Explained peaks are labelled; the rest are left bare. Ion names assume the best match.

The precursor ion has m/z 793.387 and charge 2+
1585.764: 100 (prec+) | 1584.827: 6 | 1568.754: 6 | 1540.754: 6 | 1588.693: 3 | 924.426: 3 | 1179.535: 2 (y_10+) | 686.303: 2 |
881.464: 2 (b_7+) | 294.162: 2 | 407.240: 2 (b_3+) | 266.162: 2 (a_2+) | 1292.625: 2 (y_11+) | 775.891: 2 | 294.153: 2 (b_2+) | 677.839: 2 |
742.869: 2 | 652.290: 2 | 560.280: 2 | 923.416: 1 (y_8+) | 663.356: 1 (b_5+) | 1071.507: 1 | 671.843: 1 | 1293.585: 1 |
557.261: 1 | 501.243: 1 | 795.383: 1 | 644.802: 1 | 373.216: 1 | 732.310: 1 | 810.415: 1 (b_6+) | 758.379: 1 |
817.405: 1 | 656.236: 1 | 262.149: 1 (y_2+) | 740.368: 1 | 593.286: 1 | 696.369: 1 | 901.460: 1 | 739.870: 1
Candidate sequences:
#1 (cam)-HVLQQFADNDVSR (0.25)
#2 H(cam)VLQQFADNDVSR (0.10)
#3 anything else (0.65)

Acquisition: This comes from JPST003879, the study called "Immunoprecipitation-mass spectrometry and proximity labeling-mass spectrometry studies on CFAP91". Taxonomy: Mus musculus. Sample details: method: nanoLC-MS/MS, timsTOF Pro. Enzymatic digestion was performed using trypsin.